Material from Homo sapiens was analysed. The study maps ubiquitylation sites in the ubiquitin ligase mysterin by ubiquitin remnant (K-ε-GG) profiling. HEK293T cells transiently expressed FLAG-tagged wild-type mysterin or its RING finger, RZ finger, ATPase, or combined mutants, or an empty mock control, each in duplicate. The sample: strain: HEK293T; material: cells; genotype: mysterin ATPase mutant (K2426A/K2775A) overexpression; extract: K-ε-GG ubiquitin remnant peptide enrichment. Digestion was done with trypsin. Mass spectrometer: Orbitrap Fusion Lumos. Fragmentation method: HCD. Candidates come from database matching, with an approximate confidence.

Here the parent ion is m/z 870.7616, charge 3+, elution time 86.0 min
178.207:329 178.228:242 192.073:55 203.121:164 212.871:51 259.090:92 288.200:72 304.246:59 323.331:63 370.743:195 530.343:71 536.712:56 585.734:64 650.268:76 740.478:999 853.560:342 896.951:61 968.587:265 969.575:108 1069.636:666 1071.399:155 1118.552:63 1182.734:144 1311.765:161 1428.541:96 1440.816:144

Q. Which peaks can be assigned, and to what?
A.
288.200 y2
530.343 y3
740.478 y5
370.743 y5^2+
853.560 y6
968.587 y7
1069.636 y8
1182.734 y9
1311.765 y10
1440.816 y11
1071.399 b8
1428.541 b11
203.121 a2
259.090 int EE

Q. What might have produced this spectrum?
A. MVQQC[+57.0215]C[+57.0215]TYVEEITDLPIK[+114.0429]LR
Estimated probability: 0.99

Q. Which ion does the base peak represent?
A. m/z 740.478: y5, the last 5 residues (PIKLR), charge 1+.

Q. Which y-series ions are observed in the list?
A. y2, y3, y5, y6, y7, y8, y9, y10 and y11.

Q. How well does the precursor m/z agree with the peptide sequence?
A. Theory gives m/z 870.7623; the error is then -0.8 ppm.